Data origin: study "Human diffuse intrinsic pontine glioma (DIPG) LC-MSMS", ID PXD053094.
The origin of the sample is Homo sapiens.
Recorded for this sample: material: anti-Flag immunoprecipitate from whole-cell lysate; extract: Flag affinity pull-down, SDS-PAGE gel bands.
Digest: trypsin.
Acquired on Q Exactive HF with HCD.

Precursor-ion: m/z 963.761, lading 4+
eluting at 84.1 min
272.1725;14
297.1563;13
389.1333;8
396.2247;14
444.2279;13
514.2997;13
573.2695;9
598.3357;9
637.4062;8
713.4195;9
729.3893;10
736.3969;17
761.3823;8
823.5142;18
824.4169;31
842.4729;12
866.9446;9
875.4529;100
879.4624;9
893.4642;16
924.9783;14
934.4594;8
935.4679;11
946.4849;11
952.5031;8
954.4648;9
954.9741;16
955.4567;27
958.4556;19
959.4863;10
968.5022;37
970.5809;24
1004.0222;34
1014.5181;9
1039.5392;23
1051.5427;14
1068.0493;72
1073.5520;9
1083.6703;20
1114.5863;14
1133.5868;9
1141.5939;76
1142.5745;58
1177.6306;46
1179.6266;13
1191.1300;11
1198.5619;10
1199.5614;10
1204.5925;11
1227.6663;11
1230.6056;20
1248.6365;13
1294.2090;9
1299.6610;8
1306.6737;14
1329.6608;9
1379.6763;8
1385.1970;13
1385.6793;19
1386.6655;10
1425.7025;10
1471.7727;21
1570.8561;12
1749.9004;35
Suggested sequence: KIPAGAVSVFLGDTDVFGAASVPSMKEPQKPEQPTPR (99%)
Mods: none | Monoisotopic mass: 3850.9928 Da | Matched intensity: 65% | Backbone bonds with an ion: 19 of 36 | From protein: WASH complex subunit 2A (WASHC2A, Q641Q2) | Taxon: Homo sapiens | Residues whose order the peaks leave open: K1-V7, S8-V9, G12-T14, P23-K26, P28-Q29, P31-E32, Q33-T35, P36-R37
Peak labels: y(2) at 272.17; y(5) at 598.34; y(7) at 824.42; y(8) at 952.50; y(10) at 1177.63; y(11) at 1306.67; y(15) at 1749.90; y(15)(2+) at 875.45; y(16)(2+) at 924.98; y(17)(2+) at 968.50; y(18)(2+) at 1004.02; y(19)(2+) at 1039.54; y(20)(2+) at 1068.05; y(21)(2+) at 1141.59; y(21)(3+) at 761.38; y(22)(2+) at 1191.13; y(23)(2+) at 1248.64; y(26)(2+) at 1385.20; b(7) at 637.41; b(9) at 823.51; b(10) at 970.58; b(11) at 1083.67; b(15) at 1471.77; b(15)(2+) at 736.40; b(16) at 1570.86; y(15)-17(2+) at 866.94; b(18)-17(2+) at 879.46; b(27)-17(2+) at 1329.66; parent-17(4+) at 959.49; int PAGA at 297.16; int GDTD at 389.13; int PAGAV at 396.22; int PSMK at 444.23; int PSMKE at 573.27